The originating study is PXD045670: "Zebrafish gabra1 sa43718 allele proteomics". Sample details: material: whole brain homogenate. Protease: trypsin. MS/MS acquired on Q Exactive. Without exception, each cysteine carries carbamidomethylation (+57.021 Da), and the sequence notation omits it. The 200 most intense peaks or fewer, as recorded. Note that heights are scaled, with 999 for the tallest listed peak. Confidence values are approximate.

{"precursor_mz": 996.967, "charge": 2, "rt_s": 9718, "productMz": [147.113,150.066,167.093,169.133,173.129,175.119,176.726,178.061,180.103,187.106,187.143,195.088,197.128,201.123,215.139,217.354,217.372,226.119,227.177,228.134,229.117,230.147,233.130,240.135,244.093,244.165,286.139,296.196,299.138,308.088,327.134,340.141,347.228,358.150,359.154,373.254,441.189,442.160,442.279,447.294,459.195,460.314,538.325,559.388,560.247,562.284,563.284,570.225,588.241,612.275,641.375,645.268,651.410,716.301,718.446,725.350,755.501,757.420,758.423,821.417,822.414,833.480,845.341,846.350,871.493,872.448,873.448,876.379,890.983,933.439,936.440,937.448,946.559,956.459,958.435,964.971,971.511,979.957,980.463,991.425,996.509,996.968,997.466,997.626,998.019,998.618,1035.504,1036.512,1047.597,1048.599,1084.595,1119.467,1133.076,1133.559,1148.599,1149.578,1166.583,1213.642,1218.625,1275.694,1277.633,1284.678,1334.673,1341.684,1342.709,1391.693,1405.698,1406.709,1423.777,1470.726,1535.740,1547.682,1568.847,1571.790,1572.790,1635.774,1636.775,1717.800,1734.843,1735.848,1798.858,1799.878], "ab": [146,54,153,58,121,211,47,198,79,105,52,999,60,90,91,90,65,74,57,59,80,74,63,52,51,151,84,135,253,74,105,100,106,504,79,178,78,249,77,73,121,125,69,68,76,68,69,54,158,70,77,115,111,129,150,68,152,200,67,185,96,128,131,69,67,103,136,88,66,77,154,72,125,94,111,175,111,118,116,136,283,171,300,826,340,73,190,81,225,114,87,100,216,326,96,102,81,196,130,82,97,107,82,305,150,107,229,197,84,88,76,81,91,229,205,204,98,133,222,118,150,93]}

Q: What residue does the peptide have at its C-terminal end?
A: R, arginine.

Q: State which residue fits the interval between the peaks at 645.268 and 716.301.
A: They sit 71.033 apart, and that matches alanine (A) (residue mass 71.037).

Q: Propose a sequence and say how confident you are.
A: GHYTEGAELVDSVM[Oxidation]DVVR (confidence 99%)

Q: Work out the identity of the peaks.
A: [(175.119, "y1"), (373.254, "y3"), (821.417, "y7"), (936.440, "y8"), (1035.504, "y9"), (1148.599, "y10"), (1277.633, "y11"), (1405.698, "y13"), (1635.774, "y15"), (1798.858, "y16"), (195.088, "b2"), (358.150, "b3"), (459.195, "b4"), (588.241, "b5"), (645.268, "b6"), (716.301, "b7"), (845.341, "b8"), (958.435, "b9"), (757.420, "y7-CH4SO"), (872.448, "y8-CH4SO"), (971.511, "y9-CH4SO"), (1084.595, "y10-CH4SO"), (1213.642, "y11-CH4SO"), (1284.678, "y12-CH4SO"), (1571.790, "y15-CH4SO"), (1734.843, "y16-CH4SO"), (340.141, "b3-H2O"), (441.189, "b4-H2O"), (570.225, "b5-H2O"), (167.093, "a2"), (560.247, "a5"), (964.971, "p-CH4SO²⁺"), (996.968, "p²⁺"), (359.154, "int TEGA"), (758.423, "y7-CH4SO M+1"), (822.414, "y7 M+1"), (846.350, "b8 M+1"), (937.448, "y8 M+1"), (997.466, "p²⁺ M+1"), (1036.512, "y9 M+1"), (1406.709, "y13 M+1"), (1572.790, "y15-CH4SO M+1"), (1636.775, "y15 M+1"), (1735.848, "y16-CH4SO M+1")]

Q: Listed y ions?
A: y1, y3, y7, y8, y9, y10, y11, y13, y15 and y16.

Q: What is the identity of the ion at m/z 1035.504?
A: Identity of m/z 1035.504: y9 - the last 9 residues (VDSVMDVVR), charge 1+.

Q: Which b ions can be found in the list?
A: b2, b3, b4, b5, b6, b7, b8 and b9.

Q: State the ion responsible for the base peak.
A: That's b2 at m/z 195.088, in other words the first 2 residues (GH), charge 1+.